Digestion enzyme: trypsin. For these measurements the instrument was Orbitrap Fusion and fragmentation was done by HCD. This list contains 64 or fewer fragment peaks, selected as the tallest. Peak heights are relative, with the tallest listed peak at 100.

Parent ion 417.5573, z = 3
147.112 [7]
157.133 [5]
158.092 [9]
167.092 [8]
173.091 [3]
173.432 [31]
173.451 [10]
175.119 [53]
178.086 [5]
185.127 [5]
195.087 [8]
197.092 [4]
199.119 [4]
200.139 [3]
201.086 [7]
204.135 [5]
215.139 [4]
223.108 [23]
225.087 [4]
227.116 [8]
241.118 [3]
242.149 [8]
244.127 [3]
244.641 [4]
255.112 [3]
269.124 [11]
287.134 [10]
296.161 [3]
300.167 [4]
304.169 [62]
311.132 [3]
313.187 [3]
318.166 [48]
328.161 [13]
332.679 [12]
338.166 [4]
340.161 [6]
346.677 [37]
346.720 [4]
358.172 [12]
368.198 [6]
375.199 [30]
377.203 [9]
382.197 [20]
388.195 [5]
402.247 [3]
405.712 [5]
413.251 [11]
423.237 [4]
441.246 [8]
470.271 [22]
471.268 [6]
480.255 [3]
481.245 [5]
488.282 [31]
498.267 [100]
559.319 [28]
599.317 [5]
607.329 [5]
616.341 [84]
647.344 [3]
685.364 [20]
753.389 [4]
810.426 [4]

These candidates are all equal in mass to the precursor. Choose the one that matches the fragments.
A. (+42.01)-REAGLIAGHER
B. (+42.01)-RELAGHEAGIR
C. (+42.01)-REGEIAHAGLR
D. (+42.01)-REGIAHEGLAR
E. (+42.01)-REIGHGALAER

Answer: E

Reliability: 90%
Marked peaks:
  157.13 internal AL-CO
  158.09 y1-NH3
  167.09 internal GH-CO
  173.09 internal AE-CO
  175.12 y1
  185.13 internal AL
  195.09 internal GH
  199.12 b1
  201.09 internal AE
  242.15 internal GAL
  287.13 y2-NH3
  300.17 a2
  311.13 b2-NH3
  313.19 internal GALA
  318.17 b5++
  328.16 b2
  338.17 b6-NH3++
  346.68 b6++
  358.17 y3-NH3
  368.20 y7-H2O++
  375.20 y3
  377.20 y7++
  382.20 b7++
  405.71 y8++
  413.25 a3
  423.24 b3-H2O
  441.25 b3
  470.27 y4-H2O
  480.26 b4-H2O
  481.25 b4-NH3
  488.28 y4
  498.27 b4
  559.32 y5
  599.32 y6-NH3
  616.34 y6
  810.43 y8